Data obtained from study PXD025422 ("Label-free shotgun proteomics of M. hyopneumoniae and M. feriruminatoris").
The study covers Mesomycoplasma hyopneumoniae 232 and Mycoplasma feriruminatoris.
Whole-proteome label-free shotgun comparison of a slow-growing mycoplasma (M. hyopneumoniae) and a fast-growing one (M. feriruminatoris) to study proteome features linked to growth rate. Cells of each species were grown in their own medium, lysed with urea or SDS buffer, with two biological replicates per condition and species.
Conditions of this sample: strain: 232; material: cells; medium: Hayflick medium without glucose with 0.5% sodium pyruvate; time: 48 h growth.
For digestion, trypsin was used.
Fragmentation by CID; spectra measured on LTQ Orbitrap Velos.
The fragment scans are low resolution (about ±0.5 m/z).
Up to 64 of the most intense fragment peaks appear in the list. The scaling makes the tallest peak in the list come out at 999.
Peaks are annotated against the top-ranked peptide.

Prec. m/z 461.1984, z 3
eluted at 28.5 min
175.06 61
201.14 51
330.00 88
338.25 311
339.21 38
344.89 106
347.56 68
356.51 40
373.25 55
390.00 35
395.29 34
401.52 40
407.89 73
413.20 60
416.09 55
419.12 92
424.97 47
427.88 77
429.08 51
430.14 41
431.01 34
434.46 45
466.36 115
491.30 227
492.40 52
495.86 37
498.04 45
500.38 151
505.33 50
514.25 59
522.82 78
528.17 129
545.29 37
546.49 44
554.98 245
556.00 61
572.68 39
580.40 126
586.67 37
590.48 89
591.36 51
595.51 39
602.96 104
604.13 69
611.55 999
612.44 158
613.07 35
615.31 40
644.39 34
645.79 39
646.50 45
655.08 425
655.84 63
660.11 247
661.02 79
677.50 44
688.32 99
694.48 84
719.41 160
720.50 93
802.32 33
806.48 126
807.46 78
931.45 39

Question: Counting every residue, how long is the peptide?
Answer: It has 11 residues.

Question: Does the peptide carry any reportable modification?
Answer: Affirmative: carbamidomethylation on C6.

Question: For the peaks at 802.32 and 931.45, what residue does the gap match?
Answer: Gap of 129.13 observed, consistent with residue mass 129.04 for glutamate (E).

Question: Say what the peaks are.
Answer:
y2: 338.25
b6(2+): 344.89
b4: 413.20
y6(2+): 427.88
b8(2+): 466.36
b9(2+): 522.82
b5: 528.17
y4: 580.40
b6: 688.32
y5: 694.48
b7: 802.32
b8: 931.45

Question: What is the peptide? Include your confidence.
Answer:
- HSTSDC[+57.0215]NELYR | 0.99

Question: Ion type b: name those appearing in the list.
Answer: b4, b5, b6, b7, b8 and b9.

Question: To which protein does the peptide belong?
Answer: DNA-directed RNA polymerase subunit beta' (rpoC, Q5ZZS2, Mesomycoplasma hyopneumoniae), residues 342 to 352.

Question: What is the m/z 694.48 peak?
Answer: The annotation at m/z 694.48 is y5, which stands for the last 5 residues (NELYR), charge 1+.

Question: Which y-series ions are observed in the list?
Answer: y2, y4, y5 and y6.